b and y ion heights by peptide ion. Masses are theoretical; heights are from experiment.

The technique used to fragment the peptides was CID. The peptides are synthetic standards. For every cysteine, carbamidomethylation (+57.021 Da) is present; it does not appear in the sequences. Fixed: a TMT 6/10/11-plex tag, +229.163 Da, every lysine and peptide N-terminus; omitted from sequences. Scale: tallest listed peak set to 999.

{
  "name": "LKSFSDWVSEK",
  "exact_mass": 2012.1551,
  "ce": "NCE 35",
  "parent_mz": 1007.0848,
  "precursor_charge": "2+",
  "peak_mz": [343.254, 376.276, 505.318, 568.839, 592.350, 661.879, 691.419, 700.512, 711.413, 754.929, 787.544, 819.451, 835.961, 877.498, 934.613, 992.525, 1021.645, 1079.557, 1136.672, 1226.625, 1313.657, 1322.751, 1421.819, 1508.851, 1637.894, 1670.915],
  "rel_int": [20, 170, 60, 100, 260, 50, 80, 140, 40, 20, 50, 30, 150, 889, 70, 80, 30, 90, 999, 70, 150, 110, 170, 40, 110, 40],
  "label": ["b1", "y1", "y2", "b6(2+)", "y3", "b7(2+)", "y4", "b2", "b8(2+)", "b9(2+)", "b3", "b10(2+)", "y10(2+)", "y5", "b4", "y6", "b5", "y7", "b6", "y8", "y9", "b7", "b8", "b9", "b10", "y10"]
}

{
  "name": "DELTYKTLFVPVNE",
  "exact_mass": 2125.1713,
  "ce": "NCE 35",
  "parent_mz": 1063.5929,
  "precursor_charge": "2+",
  "peak_mz": [345.197, 458.225, 474.240, 557.293, 587.324, 655.374, 688.371, 711.916, 770.435, 785.450, 817.445, 834.984, 851.435, 883.511, 891.498, 918.493, 933.045, 990.066, 1208.693, 1275.751, 1309.740, 1422.824, 1569.893, 1668.961],
  "rel_int": [10, 110, 20, 30, 10, 70, 20, 260, 30, 370, 10, 999, 20, 30, 30, 20, 150, 130, 30, 20, 20, 40, 90, 280],
  "label": ["b1", "y4", "b2", "y5", "b3", "b7(2+)", "b4", "b8(2+)", "y11(2+)", "b9(2+)", "y7", "b10(2+)", "b5", "b11(2+)", "y13(2+)", "y8", "b12(2+)", "b13(2+)", "b6", "y9", "b7", "b8", "b9", "b10"]
}

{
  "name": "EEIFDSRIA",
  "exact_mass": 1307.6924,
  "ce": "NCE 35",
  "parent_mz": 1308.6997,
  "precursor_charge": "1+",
  "peak_mz": [446.272, 488.255, 561.299, 601.339, 708.367, 748.408, 821.452, 863.435, 950.467, 1106.568, 1219.652],
  "rel_int": [999, 120, 30, 90, 40, 150, 150, 450, 280, 170, 60],
  "label": ["y4", "b2", "y5", "b3", "y6", "b4", "y7", "b5", "b6", "b7", "b8"]
}

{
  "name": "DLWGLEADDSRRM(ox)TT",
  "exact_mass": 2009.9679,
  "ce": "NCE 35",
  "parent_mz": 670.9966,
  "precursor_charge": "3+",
  "peak_mz": [345.197, 384.195, 441.709, 534.741, 644.361, 701.382, 814.466, 833.896, 895.938, 943.509, 1129.573, 1244.600],
  "rel_int": [250, 749, 749, 500, 999, 500, 500, 500, 250, 749, 749, 749],
  "label": ["b1", "y6(2+)", "y7(2+)", "y9(2+)", "b3", "b4", "b5", "y14(2+)", "b13(2+)", "b6", "b8", "b9"]
}

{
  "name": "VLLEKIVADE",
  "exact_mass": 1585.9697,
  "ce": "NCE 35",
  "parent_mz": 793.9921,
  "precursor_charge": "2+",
  "peak_mz": [329.239, 442.323, 521.357, 546.277, 555.407, 577.899, 627.433, 629.876, 662.952, 684.449, 720.466, 903.535, 1032.578, 1041.707, 1145.661, 1154.791, 1258.746],
  "rel_int": [90, 70, 250, 10, 60, 340, 480, 20, 390, 130, 999, 90, 60, 20, 70, 20, 130],
  "label": ["b1", "b2", "b5(2+)", "y5", "b3", "b6(2+)", "b7(2+)", "y9(2+)", "b8(2+)", "b4", "b9(2+)", "y6", "y7", "b5", "y8", "b6", "y9"]
}

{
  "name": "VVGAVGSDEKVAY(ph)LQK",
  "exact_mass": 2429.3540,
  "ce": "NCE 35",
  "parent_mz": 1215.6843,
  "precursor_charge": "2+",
  "peak_mz": [376.276, 428.307, 485.328, 504.334, 556.366, 617.418, 655.434, 700.911, 712.456, 750.445, 758.931, 785.964, 799.488, 816.444, 860.448, 888.471, 907.479, 914.514, 931.485, 938.005, 964.021, 973.524, 1002.034, 1028.050, 1030.554, 1043.557, 1051.569, 1387.811, 1400.815, 1499.883, 1516.854, 1570.921, 1631.881, 1718.913, 1775.934, 1813.950, 1875.003, 1927.034, 1946.040],
  "rel_int": [120, 110, 90, 110, 360, 150, 340, 60, 100, 50, 120, 30, 100, 60, 200, 180, 50, 999, 270, 100, 40, 50, 250, 190, 190, 380, 450, 190, 330, 410, 340, 220, 40, 70, 230, 90, 50, 80, 40],
  "label": ["y1", "b2", "b3", "y2", "b4", "y3", "b5", "b10(2+)", "b6", "b11(2+)", "y8(2+)", "b12(2+)", "b7", "y9(2+)", "y4", "y11(2+)", "b13(2+)", "b8", "y5", "y12(2+)", "b14(2+)", "y13(2+)", "y14(2+)", "b15(2+)", "y6", "b9", "y15(2+)", "y7", "b10", "b11", "y8", "b12", "y9", "y10", "y11", "b13", "y12", "b14", "y13"]
}

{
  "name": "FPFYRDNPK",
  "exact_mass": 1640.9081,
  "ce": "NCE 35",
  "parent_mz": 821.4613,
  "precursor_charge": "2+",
  "peak_mz": [376.276, 377.239, 429.753, 473.328, 474.291, 528.279, 585.301, 587.371, 621.360, 633.827, 702.398, 784.423, 858.500, 940.524, 1021.563, 1055.551, 1168.631, 1169.594, 1265.684, 1266.647],
  "rel_int": [310, 380, 10, 290, 60, 40, 80, 529, 30, 350, 80, 50, 40, 90, 30, 839, 40, 190, 999, 500],
  "label": ["y1", "b1", "y5(2+)", "y2", "b2", "b6(2+)", "b7(2+)", "y3", "b3", "b8(2+)", "y4", "b4", "y5", "b5", "y6", "b6", "y7", "b7", "y8", "b8"]
}

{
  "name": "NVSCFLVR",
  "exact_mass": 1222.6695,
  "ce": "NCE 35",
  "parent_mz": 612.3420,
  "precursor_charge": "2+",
  "peak_mz": [175.119, 274.187, 344.213, 387.271, 443.282, 530.314, 534.340, 690.344, 694.370, 781.403, 837.413, 880.471, 950.497, 1049.565],
  "rel_int": [110, 40, 440, 50, 280, 130, 100, 360, 100, 599, 899, 420, 999, 649],
  "label": ["y1", "y2", "b1", "y3", "b2", "b3", "y4", "b4", "y5", "y6", "b5", "y7", "b6", "b7"]
}

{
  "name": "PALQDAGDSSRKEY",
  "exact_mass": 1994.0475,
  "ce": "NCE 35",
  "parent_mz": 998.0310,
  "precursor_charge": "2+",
  "peak_mz": [398.260, 511.344, 557.291, 621.320, 639.403, 664.344, 668.382, 754.430, 799.405, 824.483, 825.467, 834.923, 842.973, 882.488, 907.494, 911.515, 1084.547, 1113.574, 1170.595, 1171.579, 1241.632, 1327.680, 1356.659, 1484.718, 1597.802, 1668.839],
  "rel_int": [141, 141, 22, 87, 141, 11, 98, 999, 109, 43, 119, 467, 65, 65, 413, 109, 33, 22, 43, 33, 836, 22, 43, 33, 33, 11],
  "label": ["b2", "b3", "y7(2+)", "y9(2+)", "b4", "b11(2+)", "y3", "b5", "y12(2+)", "y4", "b6", "y13(2+)", "b12(2+)", "b7", "b13(2+)", "y5", "b9", "y7", "y8", "b10", "y9", "b11", "y10", "y11", "y12", "y13"]
}

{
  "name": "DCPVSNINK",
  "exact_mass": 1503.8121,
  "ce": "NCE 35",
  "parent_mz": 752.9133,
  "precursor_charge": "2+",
  "peak_mz": [345.197, 359.226, 376.276, 490.319, 500.803, 505.228, 580.818, 602.281, 603.403, 701.349, 717.446, 788.381, 804.478, 902.424, 903.546, 1000.599, 1015.508, 1129.551, 1160.630],
  "rel_int": [599, 10, 260, 460, 10, 559, 50, 140, 280, 430, 250, 190, 669, 370, 240, 999, 290, 240, 519],
  "label": ["b1", "y4(2+)", "y1", "y2", "y7(2+)", "b2", "y8(2+)", "b3", "y3", "b4", "y4", "b5", "y5", "b6", "y6", "y7", "b7", "b8", "y8"]
}

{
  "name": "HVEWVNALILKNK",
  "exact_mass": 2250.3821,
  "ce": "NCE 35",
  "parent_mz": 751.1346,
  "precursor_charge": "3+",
  "peak_mz": [367.229, 376.276, 391.213, 424.292, 440.748, 466.298, 480.834, 490.319, 497.769, 533.288, 537.376, 589.830, 593.918, 595.340, 629.437, 646.372, 686.458, 702.914, 735.992, 781.419, 829.032, 847.577, 880.488, 881.543, 893.553, 938.564, 943.087, 960.661, 994.531, 1065.568, 1073.745, 1178.652, 1186.829, 1257.866, 1291.736, 1371.909, 1404.820],
  "rel_int": [296, 314, 92, 92, 74, 240, 259, 370, 296, 721, 204, 111, 148, 444, 166, 55, 500, 74, 647, 185, 629, 426, 204, 592, 796, 185, 999, 555, 111, 130, 240, 130, 92, 55, 74, 74, 55],
  "label": ["b1", "y1", "b4(2+)", "y3(2+)", "b5(2+)", "b2", "y4(2+)", "y2", "b6(2+)", "b7(2+)", "y5(2+)", "b8(2+)", "y6(2+)", "b3", "y7(2+)", "b9(2+)", "y8(2+)", "b10(2+)", "y9(2+)", "b4", "y10(2+)", "y3", "b5", "b11(2+)", "y11(2+)", "b12(2+)", "y12(2+)", "y4", "b6", "b7", "y5", "b8", "y6", "y7", "b9", "y8", "b10"]
}

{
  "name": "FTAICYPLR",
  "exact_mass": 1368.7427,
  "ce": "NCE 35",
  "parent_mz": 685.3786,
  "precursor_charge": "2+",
  "peak_mz": [288.203, 377.239, 385.256, 411.221, 446.739, 478.286, 548.319, 549.323, 662.407, 708.350, 821.434, 822.438, 892.471, 985.501, 993.519, 1082.554, 1195.638],
  "rel_int": [30, 420, 140, 60, 60, 230, 210, 410, 749, 230, 340, 999, 390, 609, 899, 70, 340],
  "label": ["y2", "b1", "y3", "y6(2+)", "y7(2+)", "b2", "y4", "b3", "b4", "y5", "y6", "b5", "y7", "b6", "y8", "b7", "b8"]
}